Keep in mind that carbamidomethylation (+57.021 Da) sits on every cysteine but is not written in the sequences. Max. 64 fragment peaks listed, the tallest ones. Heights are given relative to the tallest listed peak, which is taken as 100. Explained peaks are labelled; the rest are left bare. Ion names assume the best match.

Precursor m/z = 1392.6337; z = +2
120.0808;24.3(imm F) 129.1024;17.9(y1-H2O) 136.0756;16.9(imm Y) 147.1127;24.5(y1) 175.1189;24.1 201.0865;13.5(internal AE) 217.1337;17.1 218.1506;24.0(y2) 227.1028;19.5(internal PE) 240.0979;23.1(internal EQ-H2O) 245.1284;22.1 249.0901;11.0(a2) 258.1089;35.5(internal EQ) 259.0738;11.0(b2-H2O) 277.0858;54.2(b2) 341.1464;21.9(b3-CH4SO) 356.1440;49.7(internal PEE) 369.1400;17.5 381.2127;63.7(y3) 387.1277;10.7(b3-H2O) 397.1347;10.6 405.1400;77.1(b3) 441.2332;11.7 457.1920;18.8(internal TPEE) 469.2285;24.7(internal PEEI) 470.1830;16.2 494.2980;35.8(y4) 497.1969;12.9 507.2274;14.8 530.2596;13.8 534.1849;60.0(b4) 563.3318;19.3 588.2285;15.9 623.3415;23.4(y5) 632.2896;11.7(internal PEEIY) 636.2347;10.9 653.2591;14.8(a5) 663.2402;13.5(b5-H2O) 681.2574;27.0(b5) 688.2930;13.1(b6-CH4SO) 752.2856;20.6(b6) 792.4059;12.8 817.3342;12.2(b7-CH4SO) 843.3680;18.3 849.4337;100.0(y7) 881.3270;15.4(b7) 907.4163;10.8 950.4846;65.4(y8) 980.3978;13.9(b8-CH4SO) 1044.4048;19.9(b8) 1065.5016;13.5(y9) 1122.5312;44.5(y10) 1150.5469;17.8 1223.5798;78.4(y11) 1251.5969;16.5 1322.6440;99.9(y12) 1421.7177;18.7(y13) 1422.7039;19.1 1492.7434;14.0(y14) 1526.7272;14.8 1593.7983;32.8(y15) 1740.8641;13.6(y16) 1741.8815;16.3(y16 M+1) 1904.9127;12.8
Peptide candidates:
1. M[+15.9949]EQEFAEYFTAVVTGDTPEEIYAK: 0.99
PTMs: oxidation on M1
Monoisotopic mass: 2783.2524 Da
Mass error: +0.2 ppm
Share of listed intensity explained: 80%
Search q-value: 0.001

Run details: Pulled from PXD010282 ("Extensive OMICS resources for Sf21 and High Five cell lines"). Species listed for the study: Spodoptera frugiperda and Trichoplusia ni. Recorded for this sample: strain: Sf21; material: cells; extract: tryptic peptides, high pH reversed-phase prefractionated; method: MaxQuant Andromeda peak list, HCD FTMS. Protease for the digest: trypsin. The peak lists were processed by MaxQuant, which moves fragments of known charge to their 1+ m/z.